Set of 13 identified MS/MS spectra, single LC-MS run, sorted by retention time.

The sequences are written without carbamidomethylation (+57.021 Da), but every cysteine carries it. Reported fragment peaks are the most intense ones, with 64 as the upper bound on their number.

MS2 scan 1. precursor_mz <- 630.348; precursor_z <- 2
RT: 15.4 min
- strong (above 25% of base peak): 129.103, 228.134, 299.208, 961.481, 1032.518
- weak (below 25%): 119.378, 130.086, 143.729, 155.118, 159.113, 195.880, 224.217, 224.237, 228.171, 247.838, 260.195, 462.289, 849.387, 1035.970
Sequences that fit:
- VKAPGDTETTLK (90%)
Elemental formula: C54H94N14O20; Theoretical neutral mass: 1258.6769 Da; Intensity explained: 73%; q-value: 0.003
Marked peaks:
129.103 y1-H2O
130.086 y1-NH3
228.171 b2
260.195 y2
299.208 b3
462.289 y4
961.481 y9
1032.518 y10

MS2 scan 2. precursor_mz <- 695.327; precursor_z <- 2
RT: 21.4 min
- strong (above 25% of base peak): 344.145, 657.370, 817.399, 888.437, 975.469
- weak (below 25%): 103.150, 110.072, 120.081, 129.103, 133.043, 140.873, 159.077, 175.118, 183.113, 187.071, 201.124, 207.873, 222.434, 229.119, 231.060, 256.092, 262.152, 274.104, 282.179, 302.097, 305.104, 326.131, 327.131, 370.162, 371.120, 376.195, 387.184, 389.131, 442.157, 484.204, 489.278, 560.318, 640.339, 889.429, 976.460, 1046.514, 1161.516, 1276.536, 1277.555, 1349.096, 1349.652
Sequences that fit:
- LDDASACPALNSR (99%)
Elemental formula: C55H92N18O22S; Theoretical neutral mass: 1388.6354 Da; Intensity explained: 75%; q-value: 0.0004
Marked peaks:
133.043 immonium C(cam)
159.077 AS internal
175.118 y1
187.071 DA internal
201.124 a2
229.119 b2
231.060 DD internal
256.092 DAS-H2O internal
262.152 y2
274.104 DAS internal
282.179 PAL internal
302.097 DDA internal
326.131 b3-H2O
344.145 b3
376.195 y3
389.131 DDAS internal
484.204 b5-H2O
489.278 y4
560.318 y5
640.339 y6-NH3
657.370 y6
817.399 y7
888.437 y8
975.469 y9
1046.514 y10

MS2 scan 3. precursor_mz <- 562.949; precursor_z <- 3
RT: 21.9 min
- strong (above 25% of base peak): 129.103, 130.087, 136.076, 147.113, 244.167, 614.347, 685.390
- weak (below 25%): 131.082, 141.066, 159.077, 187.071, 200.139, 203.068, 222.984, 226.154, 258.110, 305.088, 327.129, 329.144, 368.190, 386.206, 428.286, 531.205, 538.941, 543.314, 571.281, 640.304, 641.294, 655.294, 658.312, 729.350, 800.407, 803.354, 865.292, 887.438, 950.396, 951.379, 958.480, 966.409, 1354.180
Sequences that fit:
- AKDAANSAASDAADALPK (99%)
Elemental formula: C69H115N21O28; Theoretical neutral mass: 1685.8220 Da; Intensity explained: 80%; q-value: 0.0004
Marked peaks:
129.103 y1-H2O
130.087 y1-NH3
131.082 SA-CO internal
141.066 SA-H2O internal
147.113 y1
159.077 SA internal
187.071 DA internal
200.139 b2
203.068 SD internal
226.154 y2-H2O
244.167 y2
258.110 DAA internal
329.144 AADA internal
368.190 b4-H2O
386.206 b4
428.286 y4
543.314 y5
571.281 b6
614.347 y6
640.304 b7-H2O
641.294 b7-NH3
658.312 b7
685.390 y7
729.350 b8
800.407 y8
887.438 b10
958.480 y10

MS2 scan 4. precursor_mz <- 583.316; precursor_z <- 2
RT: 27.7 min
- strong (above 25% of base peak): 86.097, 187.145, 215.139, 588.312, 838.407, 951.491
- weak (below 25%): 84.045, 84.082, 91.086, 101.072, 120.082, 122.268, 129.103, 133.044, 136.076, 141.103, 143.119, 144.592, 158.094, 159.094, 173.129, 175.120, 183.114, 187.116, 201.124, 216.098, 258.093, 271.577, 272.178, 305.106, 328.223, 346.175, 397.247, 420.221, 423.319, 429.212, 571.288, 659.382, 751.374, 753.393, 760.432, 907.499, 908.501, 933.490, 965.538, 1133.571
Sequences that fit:
- TILSYPASTGR (99%)
Elemental formula: C51H84N14O17; Theoretical neutral mass: 1164.6139 Da; Intensity explained: 80%; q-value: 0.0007
Marked peaks:
86.097 immonium L/I
136.076 immonium Y
158.094 y1-NH3
173.129 LS-CO internal
175.120 y1
183.114 LS-H2O internal
187.145 a2
201.124 LS internal
215.139 b2
328.223 b3
397.247 b4-H2O
420.221 y4
571.288 y6-NH3
588.312 y6
751.374 y7
838.407 y8
951.491 y9

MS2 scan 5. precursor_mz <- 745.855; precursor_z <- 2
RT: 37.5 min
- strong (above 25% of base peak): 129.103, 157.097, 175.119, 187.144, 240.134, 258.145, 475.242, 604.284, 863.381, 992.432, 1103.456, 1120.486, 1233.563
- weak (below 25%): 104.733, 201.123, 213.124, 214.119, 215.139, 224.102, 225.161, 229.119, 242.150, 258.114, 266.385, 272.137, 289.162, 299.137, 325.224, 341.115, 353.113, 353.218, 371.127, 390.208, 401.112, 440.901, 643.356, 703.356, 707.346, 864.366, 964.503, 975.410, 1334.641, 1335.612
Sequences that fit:
- GVTLQECVEWNR (99%)
Elemental formula: C63H99N19O21S; Theoretical neutral mass: 1489.6984 Da; Intensity explained: 82%; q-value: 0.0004
Marked peaks:
129.103 a2
157.097 b2
175.119 y1
187.144 TL-CO internal
201.123 VT internal
215.139 TL internal
229.119 VE internal
240.134 b3-H2O
242.150 LQ internal
258.145 b3
272.137 y2-NH3
289.162 y2
353.218 b4-H2O
475.242 y3
604.284 y4
703.356 y5
863.381 y6
975.410 y7-NH3
992.432 y7
1103.456 y8-NH3
1120.486 y8
1233.563 y9

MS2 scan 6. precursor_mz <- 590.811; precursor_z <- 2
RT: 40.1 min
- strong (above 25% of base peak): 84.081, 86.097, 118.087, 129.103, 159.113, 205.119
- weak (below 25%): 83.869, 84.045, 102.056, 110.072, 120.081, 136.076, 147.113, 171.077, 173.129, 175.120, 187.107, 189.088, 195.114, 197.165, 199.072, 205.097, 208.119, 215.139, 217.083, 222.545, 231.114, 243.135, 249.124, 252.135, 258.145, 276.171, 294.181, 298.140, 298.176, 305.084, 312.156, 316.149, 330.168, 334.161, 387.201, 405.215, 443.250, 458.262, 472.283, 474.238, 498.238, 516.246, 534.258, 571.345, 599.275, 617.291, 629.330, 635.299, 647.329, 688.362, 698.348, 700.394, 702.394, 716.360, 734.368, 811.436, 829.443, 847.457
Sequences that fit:
- EFKETVLESV (99%)
Elemental formula: C53H85N11O19; Theoretical neutral mass: 1179.6023 Da; Intensity explained: 73%; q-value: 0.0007
Marked peaks:
84.045 immonium E-H2O
84.081 immonium K-NH3
86.097 immonium L/I
102.056 a1
118.087 y1
120.081 immonium F
187.107 y2-H2O
189.088 ES-CO internal
199.072 ES-H2O internal
205.119 y2
215.139 LE-CO internal
217.083 ES internal
243.135 LE internal
249.124 a2
258.145 KE internal
276.171 FK internal
312.156 ETV-H2O internal
316.149 y3-H2O
330.168 ETV internal
334.161 y3
387.201 b3-H2O
405.215 b3
443.250 ETVL internal
458.262 KETV internal
516.246 b4-H2O
534.258 b4
617.291 b5-H2O
635.299 b5
716.360 b6-H2O
734.368 b6
829.443 b7-H2O
847.457 b7

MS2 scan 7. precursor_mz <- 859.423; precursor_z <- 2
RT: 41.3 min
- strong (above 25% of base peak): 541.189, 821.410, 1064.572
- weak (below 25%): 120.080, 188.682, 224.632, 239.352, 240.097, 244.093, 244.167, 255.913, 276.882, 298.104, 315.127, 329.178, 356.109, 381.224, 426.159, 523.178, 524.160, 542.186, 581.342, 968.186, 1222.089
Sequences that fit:
- [Gln->pyro-Glu]-QGEQDIPGLTDTVHPK (90%)
Elemental formula: C74H116N20O27; Theoretical neutral mass: 1716.8319 Da; Intensity explained: 72%; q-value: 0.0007
Marked peaks:
244.093 QD internal
244.167 y2
298.104 b3
315.127 GEQ internal
381.224 y3
426.159 b4
523.178 b5-H2O
524.160 b5-NH3
541.189 b5
581.342 y5
1064.572 y10

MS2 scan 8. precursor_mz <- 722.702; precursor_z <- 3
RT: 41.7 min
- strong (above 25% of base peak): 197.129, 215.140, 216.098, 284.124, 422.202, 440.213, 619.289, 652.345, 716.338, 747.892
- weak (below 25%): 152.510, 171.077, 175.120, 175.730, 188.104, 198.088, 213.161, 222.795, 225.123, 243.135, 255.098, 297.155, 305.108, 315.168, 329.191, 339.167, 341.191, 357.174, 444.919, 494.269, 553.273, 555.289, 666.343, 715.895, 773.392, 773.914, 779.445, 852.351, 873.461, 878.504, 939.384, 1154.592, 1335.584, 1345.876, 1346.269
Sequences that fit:
- ELNTVDPSRPDLLPPEM[Oxidation]AR (90%)
Elemental formula: C92H152N26O32S; Theoretical neutral mass: 2165.0787 Da; Intensity explained: 61%; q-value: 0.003
Marked peaks:
175.120 y1
188.104 NT-CO internal
198.088 NT-H2O internal
215.140 a2
216.098 NT internal
225.123 b2-H2O
243.135 b2
297.155 NTV-H2O internal
315.168 NTV internal
339.167 b3-H2O
341.191 PSR internal
357.174 b3
440.213 b4-H2O
553.273 PSRPD internal
555.289 b10^2+
619.289 y5
652.345 y6-CH4SO
715.895 y13-CH4SO^2+
716.338 y6
747.892 y13^2+
1154.592 y10

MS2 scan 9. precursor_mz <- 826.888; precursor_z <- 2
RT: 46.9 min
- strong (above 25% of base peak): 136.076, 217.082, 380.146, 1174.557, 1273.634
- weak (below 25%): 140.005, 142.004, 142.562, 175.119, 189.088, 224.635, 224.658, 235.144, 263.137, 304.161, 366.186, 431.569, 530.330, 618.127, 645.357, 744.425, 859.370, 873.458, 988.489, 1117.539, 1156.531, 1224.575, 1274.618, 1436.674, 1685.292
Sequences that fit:
- SEYVGEDEVDLIER (99%)
Elemental formula: C70H109N17O29; Theoretical neutral mass: 1651.7577 Da; Intensity explained: 90%; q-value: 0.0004
Marked peaks:
136.076 immonium Y
175.119 y1
189.088 a2
217.082 b2
235.144 YV-CO internal
263.137 YV internal
304.161 y2
380.146 b3
530.330 y4
645.357 y5
744.425 y6
873.458 y7
988.489 y8
1117.539 y9
1174.557 y10
1273.634 y11
1436.674 y12

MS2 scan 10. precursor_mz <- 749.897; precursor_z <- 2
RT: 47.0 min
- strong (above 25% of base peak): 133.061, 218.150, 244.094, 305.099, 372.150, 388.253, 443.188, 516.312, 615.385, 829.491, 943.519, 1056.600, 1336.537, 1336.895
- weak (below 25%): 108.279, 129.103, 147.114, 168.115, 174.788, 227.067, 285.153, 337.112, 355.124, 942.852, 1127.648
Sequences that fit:
- DQQALNDVVQGIAK (99%)
Elemental formula: C63H107N19O23; Theoretical neutral mass: 1497.7787 Da; Intensity explained: 70%; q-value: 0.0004
Marked peaks:
129.103 y1-H2O
147.114 y1
218.150 y2
227.067 b2-NH3
244.094 b2
285.153 VQG internal
355.124 b3-NH3
372.150 b3
388.253 y4
443.188 b4
516.312 y5
615.385 y6
829.491 y8
943.519 y9
1056.600 y10
1127.648 y11

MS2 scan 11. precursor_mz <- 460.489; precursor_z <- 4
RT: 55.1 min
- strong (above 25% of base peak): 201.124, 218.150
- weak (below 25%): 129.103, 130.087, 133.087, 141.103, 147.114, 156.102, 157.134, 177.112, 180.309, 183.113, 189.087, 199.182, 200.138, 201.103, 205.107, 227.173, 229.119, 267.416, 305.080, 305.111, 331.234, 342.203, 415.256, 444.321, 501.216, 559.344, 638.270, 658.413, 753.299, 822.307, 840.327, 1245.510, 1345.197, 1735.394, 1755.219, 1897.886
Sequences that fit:
- DIDTFHHDSLVDLLAK (90%)
Elemental formula: C82H127N21O27; Theoretical neutral mass: 1837.9210 Da; Intensity explained: 69%; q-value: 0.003
Marked peaks:
129.103 y1-H2O
130.087 y1-NH3
147.114 y1
200.138 y2-H2O
201.124 a2
218.150 y2
229.119 b2
331.234 y3
342.203 DLL internal
444.321 y4
559.344 y5
658.413 y6

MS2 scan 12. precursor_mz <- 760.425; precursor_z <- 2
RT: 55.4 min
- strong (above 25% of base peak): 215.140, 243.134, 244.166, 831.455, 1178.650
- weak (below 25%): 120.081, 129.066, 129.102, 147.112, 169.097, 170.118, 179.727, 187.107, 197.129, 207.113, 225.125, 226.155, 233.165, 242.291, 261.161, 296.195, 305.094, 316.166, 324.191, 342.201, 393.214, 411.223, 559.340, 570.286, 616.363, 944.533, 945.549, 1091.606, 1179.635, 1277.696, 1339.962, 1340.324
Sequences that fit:
- EIVSFLSQGTTLPK (99%)
Elemental formula: C69H114N16O22; Theoretical neutral mass: 1518.8294 Da; Intensity explained: 78%; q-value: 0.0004
Marked peaks:
120.081 immonium F
129.102 y1-H2O
147.112 y1
169.097 VS-H2O internal
187.107 VS internal
215.140 a2
225.125 b2-H2O
226.155 y2-H2O
233.165 FL-CO internal
243.134 b2
244.166 y2
261.161 FL internal
324.191 b3-H2O
342.201 b3
411.223 b4-H2O
559.340 y5
616.363 y6
831.455 y8
944.533 y9
1091.606 y10
1178.650 y11
1277.696 y12

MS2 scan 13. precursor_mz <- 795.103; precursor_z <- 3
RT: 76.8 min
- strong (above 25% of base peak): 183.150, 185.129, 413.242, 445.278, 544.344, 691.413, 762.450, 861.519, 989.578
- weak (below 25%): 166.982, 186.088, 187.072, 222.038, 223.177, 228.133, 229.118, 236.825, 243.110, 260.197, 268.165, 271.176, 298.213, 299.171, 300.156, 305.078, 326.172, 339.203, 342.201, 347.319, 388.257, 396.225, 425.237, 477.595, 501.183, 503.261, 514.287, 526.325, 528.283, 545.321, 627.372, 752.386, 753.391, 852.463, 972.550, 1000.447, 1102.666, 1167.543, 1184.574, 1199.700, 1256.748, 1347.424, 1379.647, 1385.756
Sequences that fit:
- ALIDITNQEEGPIQVAFVGGALK (99%)
Elemental formula: C107H175N27O34; Theoretical neutral mass: 2382.2795 Da; Intensity explained: 77%; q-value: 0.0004
Marked peaks:
185.129 b2
186.088 GGA internal
187.072 EG internal
228.133 QV internal
229.118 ID internal
243.110 NQ internal
260.197 y2
268.165 GPI internal
298.213 b3
299.171 QVA internal
339.203 PIQ internal
342.201 LID internal
388.257 y4
396.225 GPIQ internal
413.242 b4
445.278 y5
526.325 b5
544.344 y6
627.372 b6
691.413 y7
762.450 y8
861.519 y9
972.550 y10-NH3
989.578 y10
1102.666 y11
1167.543 b11-NH3
1184.574 b11
1199.700 y12
1256.748 y13

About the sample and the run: Biological source: Sordaria macrospora. Mycelium (liquid SWG, 4 days) or ascospores (solid SWG, 9-12 days) ground in liquid nitrogen, lysed; 12% SDS-PAGE lanes cut into 6 slices, in-gel digestion, C18 STAGE tips; nanoLC C18 on Q Exactive HF, data-dependent top-10 HCD. Sample conditions: genotype: wild type; medium: SWG medium. The enzyme used for digestion was trypsin. MS2 spectra: HCD, acquired on Q Exactive HF.